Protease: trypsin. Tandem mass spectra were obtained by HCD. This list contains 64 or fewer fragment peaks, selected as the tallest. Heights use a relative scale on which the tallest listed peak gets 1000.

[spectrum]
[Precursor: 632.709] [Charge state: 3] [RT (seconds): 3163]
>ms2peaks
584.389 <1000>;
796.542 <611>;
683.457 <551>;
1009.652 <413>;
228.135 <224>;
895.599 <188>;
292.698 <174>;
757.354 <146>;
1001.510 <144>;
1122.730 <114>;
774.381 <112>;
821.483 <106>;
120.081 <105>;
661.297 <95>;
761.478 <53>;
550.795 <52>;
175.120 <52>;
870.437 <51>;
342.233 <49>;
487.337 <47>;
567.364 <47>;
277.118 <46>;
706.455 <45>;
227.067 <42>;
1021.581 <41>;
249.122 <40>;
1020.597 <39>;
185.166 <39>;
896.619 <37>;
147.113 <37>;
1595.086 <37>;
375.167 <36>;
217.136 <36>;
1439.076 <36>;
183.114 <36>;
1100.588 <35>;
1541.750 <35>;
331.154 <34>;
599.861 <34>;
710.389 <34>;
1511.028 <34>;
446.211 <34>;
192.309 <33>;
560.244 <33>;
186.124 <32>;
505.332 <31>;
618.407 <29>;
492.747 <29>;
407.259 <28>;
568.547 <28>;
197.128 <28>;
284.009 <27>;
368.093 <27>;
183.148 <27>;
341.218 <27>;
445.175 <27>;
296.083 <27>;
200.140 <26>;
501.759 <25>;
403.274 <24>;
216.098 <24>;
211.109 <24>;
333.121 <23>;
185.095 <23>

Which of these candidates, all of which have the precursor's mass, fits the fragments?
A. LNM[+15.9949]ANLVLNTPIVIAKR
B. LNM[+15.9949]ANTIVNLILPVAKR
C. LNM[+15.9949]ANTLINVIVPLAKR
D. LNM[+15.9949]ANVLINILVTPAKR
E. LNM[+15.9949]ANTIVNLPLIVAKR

LNM[+15.9949]ANTLINVIVPLAKR, candidate C. Count the b and y ions that match: 9 for A, 14 for B, 21 for C, 6 for D and 12 for E.

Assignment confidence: confident
Peak assignments: 175.120 -> y1, 197.128 -> int(VP), 200.140 -> a2, 211.109 -> b2-NH3, 216.098 -> int(NT), 228.135 -> b2, 292.698 -> y5++, 333.121 -> int(NM[+15.9949]A), 341.218 -> int(LIN), 342.233 -> y6++, 375.167 -> b3, 446.211 -> b4, 487.337 -> y4, 505.332 -> y9++, 560.244 -> b5, 567.364 -> y5-NH3, 584.389 -> y5, 618.407 -> y11++, 661.297 -> b6, 683.457 -> y6, 710.389 -> b7-CH4SO, 757.354 -> b7-NH3, 761.478 -> y14++, 774.381 -> b7, 796.542 -> y7, 870.437 -> b8-NH3, 895.599 -> y8, 1001.510 -> b9, 1009.652 -> y9, 1100.588 -> b10, 1122.730 -> y10